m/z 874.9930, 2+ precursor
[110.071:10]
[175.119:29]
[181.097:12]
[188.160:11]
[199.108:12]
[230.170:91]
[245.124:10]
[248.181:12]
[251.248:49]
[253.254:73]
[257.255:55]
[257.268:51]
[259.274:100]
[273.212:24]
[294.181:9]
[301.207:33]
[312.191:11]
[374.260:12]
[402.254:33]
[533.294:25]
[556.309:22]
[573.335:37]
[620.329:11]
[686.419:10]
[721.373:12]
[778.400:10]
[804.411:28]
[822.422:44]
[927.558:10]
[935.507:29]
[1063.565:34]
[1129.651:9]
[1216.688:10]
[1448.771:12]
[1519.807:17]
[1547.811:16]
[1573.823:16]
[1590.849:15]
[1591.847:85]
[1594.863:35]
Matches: {"(tmt)-ATMSTTLQLPTISR": 0.99}
PTMs: a TMT 6/10/11-plex tag on the N-terminus
Intensity explained: 49%
Bond coverage: 10 of 13
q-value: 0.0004
Protein match: MAM domain-containing protein (MGAL_10B033028, A0A8B6H448)
Protein positions: 159-172
Taxon: Mytilus galloprovincialis
Residues the ladder does not order: P10-S13
Labelled peaks:
* 175.12 = y_1+
* 230.17 = whole tag
* 245.12 = y_2-NH3+
* 273.21 = a_1+
* 294.18 = LPT-H2O internal
* 301.21 = b_1+
* 312.19 = LPT internal
* 374.26 = a_2+
* 402.25 = b_2+
* 533.29 = b_3+
* 556.31 = y_5-NH3+
* 573.34 = y_5+
* 620.33 = b_4+
* 686.42 = y_6+
* 721.37 = b_5+
* 804.41 = b_6-H2O+
* 822.42 = b_6+
* 927.56 = y_8+
* 935.51 = b_7+
* 1063.57 = b_8+
* 1129.65 = y_10+
* 1216.69 = y_11+
* 1448.77 = y_13+

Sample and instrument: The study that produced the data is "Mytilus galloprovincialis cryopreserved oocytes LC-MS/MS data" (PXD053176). This sample is of Mytilus galloprovincialis origin. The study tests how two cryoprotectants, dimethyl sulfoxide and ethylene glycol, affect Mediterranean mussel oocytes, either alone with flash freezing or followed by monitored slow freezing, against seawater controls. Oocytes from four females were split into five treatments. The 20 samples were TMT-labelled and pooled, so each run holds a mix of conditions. Sample details: material: oocytes; multiplexed conditions: seawater control, DMSO 1.5 M, ethylene glycol 1.5 M, each cryoprotectant with flash freezing or monitored slow freezing; fraction: 8. Proteins were proteolysed with trypsin. The spectra were recorded on LTQ Orbitrap Elite.